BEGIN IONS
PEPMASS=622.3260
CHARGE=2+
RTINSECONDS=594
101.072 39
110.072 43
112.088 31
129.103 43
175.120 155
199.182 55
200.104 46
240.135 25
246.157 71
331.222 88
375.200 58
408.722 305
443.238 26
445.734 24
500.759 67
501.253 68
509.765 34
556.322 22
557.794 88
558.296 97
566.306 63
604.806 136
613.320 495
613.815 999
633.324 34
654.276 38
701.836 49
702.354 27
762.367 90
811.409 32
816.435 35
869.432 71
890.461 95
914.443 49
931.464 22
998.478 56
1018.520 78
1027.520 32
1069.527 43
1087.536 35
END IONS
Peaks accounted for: y1 175.120, y2 331.222, y6 816.435, y6++ 408.722, y7 931.464, y9++ 558.296, b2 200.104, b9 1069.527, y3-NH3 443.238, y4-NH3 556.322, y7-NH3 914.443, y8-NH3 1027.520, b6-NH3 654.276, a1 101.072, parent-H2O++ 613.320, parent-NH3++ 613.815, R-NH3 immonium 112.088
Putative peptide: QAIDNEIERR
Confidence in the match: high
Mods: none
Theoretical neutral mass: 1242.6317 Da
Explained intensity: 65%
From protein: Anti-sigma F factor antagonist (DEACI_2548, A0A8S0WPQ1)
Residues: 46-55
Taxon: Acididesulfobacillus acetoxydans
Further peaks fit a co-eluting peptide: EFRHLADEAR/2 at m/z 622.32, with y2 246.157, y3 375.200, y7 811.409, b7 869.432, b8 998.478

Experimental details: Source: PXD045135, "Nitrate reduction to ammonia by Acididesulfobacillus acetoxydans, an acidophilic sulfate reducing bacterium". Derived from Acididesulfobacillus acetoxydans. Experimental condition: strain: DSM 29876; material: cells; medium: anoxic basal medium with glycerol and yeast extract; time: mid-exponential phase; treatment: sulfate as electron acceptor (20 mM sulfate). Digestion of the proteins employed trypsin. Tandem mass spectra were obtained on Orbitrap Exploris 480 by means of HCD fragmentation.